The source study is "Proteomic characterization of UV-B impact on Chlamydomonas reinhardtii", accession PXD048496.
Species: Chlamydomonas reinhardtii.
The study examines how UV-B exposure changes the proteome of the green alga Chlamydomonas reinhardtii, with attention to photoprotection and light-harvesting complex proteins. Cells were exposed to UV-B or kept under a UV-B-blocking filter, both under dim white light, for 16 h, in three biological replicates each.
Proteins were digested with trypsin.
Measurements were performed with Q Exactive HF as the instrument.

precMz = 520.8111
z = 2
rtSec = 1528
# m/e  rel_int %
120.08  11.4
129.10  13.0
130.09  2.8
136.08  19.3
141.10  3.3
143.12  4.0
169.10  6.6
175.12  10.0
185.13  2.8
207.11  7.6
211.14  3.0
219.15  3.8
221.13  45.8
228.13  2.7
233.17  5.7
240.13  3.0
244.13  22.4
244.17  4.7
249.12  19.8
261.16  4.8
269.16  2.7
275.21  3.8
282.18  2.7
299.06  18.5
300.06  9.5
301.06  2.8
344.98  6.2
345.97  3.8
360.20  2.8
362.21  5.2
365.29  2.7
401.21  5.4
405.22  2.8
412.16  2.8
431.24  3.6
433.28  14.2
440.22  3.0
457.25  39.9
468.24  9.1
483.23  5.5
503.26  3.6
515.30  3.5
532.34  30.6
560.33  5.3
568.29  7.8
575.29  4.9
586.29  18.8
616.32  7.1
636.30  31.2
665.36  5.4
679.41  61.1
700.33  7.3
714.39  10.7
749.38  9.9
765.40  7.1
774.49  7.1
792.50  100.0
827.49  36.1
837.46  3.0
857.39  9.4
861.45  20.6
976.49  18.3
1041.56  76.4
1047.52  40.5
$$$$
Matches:
1. TFLFVGTKK - firm, 99%
Modifications: none
Monoisotopic mass: 1039.6066 Da
Backbone bonds with an ion: 5 of 8
Measured neutral mass: 1039.608 Da
Residues whose order the peaks leave open: T1-F2, G6-T7
What each peak is:
y2 275.21
y4 433.28
y5 532.34
y6 679.41
y7 792.50
b2 249.12
b3 362.21
y1-H2O 129.10
y1-NH3 130.09
y7-H2O 774.49
a2 221.13
FVGT internal 405.22
immonium F 120.08